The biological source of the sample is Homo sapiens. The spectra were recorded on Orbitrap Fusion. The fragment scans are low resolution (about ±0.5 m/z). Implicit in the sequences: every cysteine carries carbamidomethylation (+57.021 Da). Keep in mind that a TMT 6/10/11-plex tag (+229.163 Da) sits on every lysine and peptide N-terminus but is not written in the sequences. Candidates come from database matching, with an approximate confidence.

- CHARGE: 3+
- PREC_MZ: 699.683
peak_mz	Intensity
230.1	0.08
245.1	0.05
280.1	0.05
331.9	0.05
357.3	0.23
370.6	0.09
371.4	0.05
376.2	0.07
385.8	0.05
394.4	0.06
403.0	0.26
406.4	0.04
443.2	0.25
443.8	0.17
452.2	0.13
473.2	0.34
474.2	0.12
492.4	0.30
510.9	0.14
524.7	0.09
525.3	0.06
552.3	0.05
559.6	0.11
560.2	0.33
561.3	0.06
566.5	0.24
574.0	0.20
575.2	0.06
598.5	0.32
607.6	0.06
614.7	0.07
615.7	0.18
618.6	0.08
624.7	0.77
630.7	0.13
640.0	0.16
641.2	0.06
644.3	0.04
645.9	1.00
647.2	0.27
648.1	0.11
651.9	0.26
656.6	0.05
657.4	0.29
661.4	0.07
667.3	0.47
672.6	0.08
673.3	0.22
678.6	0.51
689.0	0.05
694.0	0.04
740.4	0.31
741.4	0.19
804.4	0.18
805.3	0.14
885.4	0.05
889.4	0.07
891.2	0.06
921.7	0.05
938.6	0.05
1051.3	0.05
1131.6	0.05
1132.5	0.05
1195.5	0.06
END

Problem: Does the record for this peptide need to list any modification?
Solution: Yes, this peptide carries phosphorylation on S3, oxidation on M7 and oxidation on M9.

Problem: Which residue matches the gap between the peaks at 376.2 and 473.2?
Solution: The match is proline (P): gap 97.0, residue mass 97.1.

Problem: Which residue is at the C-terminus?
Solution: Lysine (K)

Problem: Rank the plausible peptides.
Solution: KGS[+79.9663]GDYM[+15.9949]PM[+15.9949]SPK 99%

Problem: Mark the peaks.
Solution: 357.3 -> b3-H3PO4^2+ | 376.2 -> y1 | 385.8 -> b4-H3PO4^2+ | 403.0 -> y5^2+ | 443.2 -> b5-H3PO4^2+ | 473.2 -> y2 | 474.2 -> y2 isotope | 492.4 -> b5^2+ | 524.7 -> b6-H3PO4^2+ | 560.2 -> y3 | 561.3 -> y3 isotope | 574.0 -> b6^2+ | 598.5 -> b7-H3PO4^2+ | 615.7 -> y8^2+ | 647.2 -> b7^2+ or b8-H3PO4^2+ | 667.3 -> p-H3PO4^3+ | 678.6 -> y10-H3PO4^2+ | 804.4 -> y5 | 885.4 -> b5-H3PO4 | 1195.5 -> b7-H3PO4

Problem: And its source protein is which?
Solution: Insulin receptor substrate 1 (IRS1, P35568), residues 627 to 638.

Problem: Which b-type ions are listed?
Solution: b5 and b6.

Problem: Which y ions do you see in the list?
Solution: y1, y2, y3, y5 and y8.

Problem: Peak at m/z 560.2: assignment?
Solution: mz=560.2; ion=y3; description=the last 3 residues (SPK), charge 1+